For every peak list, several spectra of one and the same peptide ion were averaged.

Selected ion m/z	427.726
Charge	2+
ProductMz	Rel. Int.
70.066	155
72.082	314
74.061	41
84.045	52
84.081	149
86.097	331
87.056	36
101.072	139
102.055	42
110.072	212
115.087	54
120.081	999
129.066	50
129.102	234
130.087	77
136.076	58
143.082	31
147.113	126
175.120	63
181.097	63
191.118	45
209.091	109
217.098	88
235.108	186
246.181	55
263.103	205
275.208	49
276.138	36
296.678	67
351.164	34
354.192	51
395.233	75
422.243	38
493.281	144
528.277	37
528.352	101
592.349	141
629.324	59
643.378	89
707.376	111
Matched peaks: 72.082 = immonium V, 84.081 = immonium K-NH3, 120.081 = immonium F, 129.102 = y1-H2O, 130.087 = y1-NH3, 147.113 = y1, 235.108 = a2, 263.103 = b2, 275.208 = y2, 276.138 = internal M[+15.9949]K, 296.678 = y5++, 354.192 = y6++, 422.243 = y3, 493.281 = y4, 528.352 = y5-CH4SO, 592.349 = y5, 643.378 = y6-CH4SO, 707.376 = y6
Peptide call: FDVAM[+15.9949]KK
Assignment confidence: very strong, 99%
Alternative assignments: n/a
Elemental formula: C38H63N9O11S
Explained intensity: 63%
Bonds covered: 6 of 6
Protein: Carbamoyl phosphate synthase large chain (carB, P00968)
Residues: 132-138
Protein's organism: Escherichia coli
Order not fixed by the main ion series: none

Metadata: The sample derives from Escherichia coli. Precursors were fragmented using HCD.